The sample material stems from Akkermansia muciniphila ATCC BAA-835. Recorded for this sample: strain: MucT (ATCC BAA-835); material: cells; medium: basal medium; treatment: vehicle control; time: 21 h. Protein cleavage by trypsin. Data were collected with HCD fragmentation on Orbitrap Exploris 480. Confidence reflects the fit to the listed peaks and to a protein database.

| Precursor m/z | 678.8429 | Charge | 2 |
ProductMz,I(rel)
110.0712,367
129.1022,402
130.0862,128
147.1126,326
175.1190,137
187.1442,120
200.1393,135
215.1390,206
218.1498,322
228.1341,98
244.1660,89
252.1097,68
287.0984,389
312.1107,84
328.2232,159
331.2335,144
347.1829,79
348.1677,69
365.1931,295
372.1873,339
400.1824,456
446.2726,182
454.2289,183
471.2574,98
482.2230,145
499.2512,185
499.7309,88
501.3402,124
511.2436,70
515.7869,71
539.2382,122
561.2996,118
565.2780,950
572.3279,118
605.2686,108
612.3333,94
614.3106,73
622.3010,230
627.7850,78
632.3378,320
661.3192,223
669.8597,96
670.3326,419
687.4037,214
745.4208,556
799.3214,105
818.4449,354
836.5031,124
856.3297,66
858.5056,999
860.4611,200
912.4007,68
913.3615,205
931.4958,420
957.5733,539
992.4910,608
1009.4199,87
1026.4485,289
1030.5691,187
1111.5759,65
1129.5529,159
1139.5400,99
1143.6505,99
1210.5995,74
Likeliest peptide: LNHC[Propionamide]MGEGLLAK (90%)
Modifications: propionamide on C4
Theoretical neutral mass: 1355.6690 Da
Bonds covered: 10 of 11
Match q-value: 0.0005
Source protein: Tryptophan synthase beta chain (trpB, B2UM74)
Species: Akkermansia muciniphila
Identified fragments: [(110.0712, "H immonium"), (129.1022, "y1-H2O"), (130.0862, "y1-NH3"), (147.1126, "y1"), (200.1393, "a2"), (218.1498, "y2"), (228.1341, "b2"), (252.1097, "NH internal"), (312.1107, "HC[Propionamide] internal"), (331.2335, "y3"), (347.1829, "b3-H2O"), (348.1677, "b3-NH3"), (365.1931, "b3"), (501.3402, "y5"), (511.2436, "a4"), (539.2382, "b4"), (565.2780, "y10++"), (622.3010, "y11++"), (670.3326, "p-NH3++"), (687.4037, "y7"), (818.4449, "y8"), (913.3615, "b8"), (992.4910, "y9"), (1009.4199, "b9-NH3"), (1026.4485, "b9"), (1129.5529, "y10"), (1139.5400, "b10")]